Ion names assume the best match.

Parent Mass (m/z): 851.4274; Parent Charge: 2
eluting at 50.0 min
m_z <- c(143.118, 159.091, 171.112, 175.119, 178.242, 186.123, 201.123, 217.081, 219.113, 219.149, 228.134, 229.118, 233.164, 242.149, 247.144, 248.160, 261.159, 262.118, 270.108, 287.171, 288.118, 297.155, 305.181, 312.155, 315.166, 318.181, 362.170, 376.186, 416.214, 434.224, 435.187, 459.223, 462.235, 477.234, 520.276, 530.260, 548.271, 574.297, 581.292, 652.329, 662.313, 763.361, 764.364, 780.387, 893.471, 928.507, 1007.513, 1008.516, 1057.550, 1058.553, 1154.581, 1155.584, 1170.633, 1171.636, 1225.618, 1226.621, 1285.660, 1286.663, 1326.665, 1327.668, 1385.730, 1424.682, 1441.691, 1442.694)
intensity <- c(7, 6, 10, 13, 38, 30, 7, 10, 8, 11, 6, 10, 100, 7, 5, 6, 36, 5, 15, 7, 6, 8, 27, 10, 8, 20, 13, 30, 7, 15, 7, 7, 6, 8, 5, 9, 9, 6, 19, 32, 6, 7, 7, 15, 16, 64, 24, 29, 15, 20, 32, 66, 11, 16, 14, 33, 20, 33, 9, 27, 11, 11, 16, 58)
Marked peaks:
248.160,y2
305.181,y3
434.224,y4
581.292,y5
652.329,y6
780.387,y7
893.471,y8
1007.513,y9
1154.581,y10
1225.618,y11
1326.665,y12
1441.691,y13
261.159,b2
376.186,b3
477.234,b4
548.271,b5
287.171,y3-H2O
416.214,y4-H2O
763.361,y7-NH3
459.223,b4-H2O
530.260,b5-H2O
233.164,a2
520.276,a5
270.108,internal DTA-H2O
288.118,internal DTA
297.155,internal EGK-H2O
315.166,internal EGK
435.187,internal DTAF
462.235,internal FEGK
1008.516,y9 M+1
Call: FLDTAFNLQAFEGKT - 0.99
Mods: none | Elemental formula: C79H116N18O24 | Intensity explained: 46% | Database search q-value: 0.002 | Source protein: 2-oxoglutarate dehydrogenase-like, mitochondrial (OGDHL, Q9ULD0) | Location: 995-1009 | Species: Homo sapiens | Cleavage: one end was not made by the enzyme

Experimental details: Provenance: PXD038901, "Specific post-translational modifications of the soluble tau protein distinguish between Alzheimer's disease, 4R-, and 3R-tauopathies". Sample origin: Homo sapiens. The sample: material: post mortem brain cortex. Enzyme: trypsin. Instrument and fragmentation method: Orbitrap Fusion Lumos, HCD.